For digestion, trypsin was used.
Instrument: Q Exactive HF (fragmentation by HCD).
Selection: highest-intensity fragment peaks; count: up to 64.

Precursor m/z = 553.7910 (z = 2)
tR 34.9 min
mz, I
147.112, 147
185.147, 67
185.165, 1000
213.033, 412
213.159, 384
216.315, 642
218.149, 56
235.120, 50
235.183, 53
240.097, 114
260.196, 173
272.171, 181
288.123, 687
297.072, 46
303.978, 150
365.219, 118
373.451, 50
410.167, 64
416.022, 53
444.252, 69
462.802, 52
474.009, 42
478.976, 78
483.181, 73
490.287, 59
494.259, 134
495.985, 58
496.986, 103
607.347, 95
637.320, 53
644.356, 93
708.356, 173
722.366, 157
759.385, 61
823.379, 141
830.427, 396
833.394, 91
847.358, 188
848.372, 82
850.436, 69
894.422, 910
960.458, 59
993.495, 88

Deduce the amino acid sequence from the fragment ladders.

The uncharged mass of the precursor at m/z 553.7910 (2+) is 1105.567 Da.

Reading from the C-terminal end, the y series starts at water plus a proton (19.018):
y1 147.112: +128.094 = K
y2 260.196: +113.084 = L/I
y4 490.287: +230.091 = maybe E + T, or M + V; order not shown
y5 637.320: +147.033 = M(+15.99)
y6 708.356: +71.036 = A
y7 823.379: +115.023 = D
y8 894.422: +71.043 = A
y9 993.495: +99.073 = V
What remains between the final y ion and the whole peptide (MH+)? 113.08 = L/I

b series from the N-terminal end, starting value H+ (1.007):
b2 213.159: +212.152 = maybe L/I + V; order not shown
b? 960.458: +747.299 = an open gap
Beyond the last b ion, up to the whole peptide (MH+, less water): 128.11 = K

The steps fix LVADAM[Oxidation][gap 230.091]LK, where a mass stands for residues that they leave open. Each L may be isoleucine.

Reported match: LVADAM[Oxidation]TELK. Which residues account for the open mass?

Gap 230.091 -> TE (230.090)
Peptide mass: 1105.569 Da (calculated).

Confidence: 0.99
Annotated peaks: 147.11 = y(1) | 185.17 = a(2) | 213.16 = b(2) | 260.20 = y(2) | 490.29 = y(4) | 637.32 = y(5) | 644.36 = y(6)-CH4SO | 708.36 = y(6) | 759.39 = y(7)-CH4SO | 823.38 = y(7) | 830.43 = y(8)-CH4SO | 894.42 = y(8) | 960.46 = b(9) | 993.50 = y(9)
Likely interfering peptide: EQQDLEFAK (2+), giving 218.15 = y(2) | 365.22 = y(3) | 494.26 = y(4) | 607.35 = y(5) | 722.37 = y(6)